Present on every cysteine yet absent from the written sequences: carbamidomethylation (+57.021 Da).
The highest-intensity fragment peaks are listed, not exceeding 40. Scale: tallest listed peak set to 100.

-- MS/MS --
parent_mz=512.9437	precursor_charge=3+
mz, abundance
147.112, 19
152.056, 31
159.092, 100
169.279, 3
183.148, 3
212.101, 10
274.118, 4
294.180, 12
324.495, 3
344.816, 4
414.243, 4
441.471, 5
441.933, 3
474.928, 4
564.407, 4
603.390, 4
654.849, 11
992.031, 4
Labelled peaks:
  147.112 y(1)
  294.180 y(2)
  603.390 y(5)
  414.243 y(7)^2
  474.928 y(13)^3
  212.101 b(2)
  654.849 y(12)-NH3^2
Top hit: NPQAGELHSPIVFK
Assignment confidence: probable
PTMs: none; Precursor error: -0.2 ppm; Share of listed intensity explained: 28%; Cleavages seen: 6 of 13; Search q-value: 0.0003; Source protein: Fanconi anemia group I protein (CELE_D2030.3, P90790); Residues: 91-104; Neutral mass: 1535.809 Da; Order not fixed by the main ion series: Q3-L7, H8-S9, P10-V12

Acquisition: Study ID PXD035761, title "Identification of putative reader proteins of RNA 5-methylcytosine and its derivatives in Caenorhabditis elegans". The specimen is from Caenorhabditis elegans. Experimental condition: material: whole worm lysate, RNA bait pulldown; time: gravid adult; medium: NGM plates with E. coli HB101. The digest was prepared with trypsin. Which instrument? Q Exactive. Fragments with a clear isotope pattern were recalculated as singly charged ions.